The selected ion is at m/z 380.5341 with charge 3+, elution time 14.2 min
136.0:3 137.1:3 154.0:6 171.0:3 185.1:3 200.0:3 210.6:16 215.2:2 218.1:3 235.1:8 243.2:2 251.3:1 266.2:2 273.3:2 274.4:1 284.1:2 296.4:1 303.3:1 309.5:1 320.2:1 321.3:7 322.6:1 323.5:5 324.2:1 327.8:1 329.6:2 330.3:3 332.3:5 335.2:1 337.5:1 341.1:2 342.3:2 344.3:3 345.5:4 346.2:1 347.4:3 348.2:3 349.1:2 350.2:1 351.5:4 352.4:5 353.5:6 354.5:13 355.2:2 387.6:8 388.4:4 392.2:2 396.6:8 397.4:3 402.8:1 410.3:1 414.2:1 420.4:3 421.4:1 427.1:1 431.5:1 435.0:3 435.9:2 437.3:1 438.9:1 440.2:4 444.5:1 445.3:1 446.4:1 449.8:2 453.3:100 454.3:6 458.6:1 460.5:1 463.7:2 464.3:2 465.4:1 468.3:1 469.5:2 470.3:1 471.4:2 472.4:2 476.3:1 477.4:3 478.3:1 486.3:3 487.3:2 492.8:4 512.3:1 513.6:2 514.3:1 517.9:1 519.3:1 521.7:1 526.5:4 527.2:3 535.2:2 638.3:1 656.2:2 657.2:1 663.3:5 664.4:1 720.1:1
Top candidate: SM(+15.99)IEQDVK(+8.01)R(+10.01) (0.99)
Molecular formula: C33[13C]12H80N8[15N]6O17S; Error: +2.9 ppm; Explained intensity: 44%; Bonds covered: 6 of 8; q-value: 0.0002; Source protein: TBC1 domain family member 5 (TBC1D5, Q92609); Protein's organism: Homo sapiens; Stretches of unproven order: S1-M2, Q5-D6
Fragment assignments:
185.1 y1
210.6 y3^2
235.1 b2
321.3 y2
332.3 y5^2
396.6 y6^2
420.4 y3
453.3 y7^2
663.3 y5
664.4 y5 13C

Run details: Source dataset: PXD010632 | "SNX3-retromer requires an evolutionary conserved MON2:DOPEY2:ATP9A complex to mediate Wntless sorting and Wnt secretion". The sample was sourced from Homo sapiens. Proteins were proteolysed with trypsin. Acquisition: CID on LTQ Orbitrap Velos. Fragment tolerance: 0.5 m/z.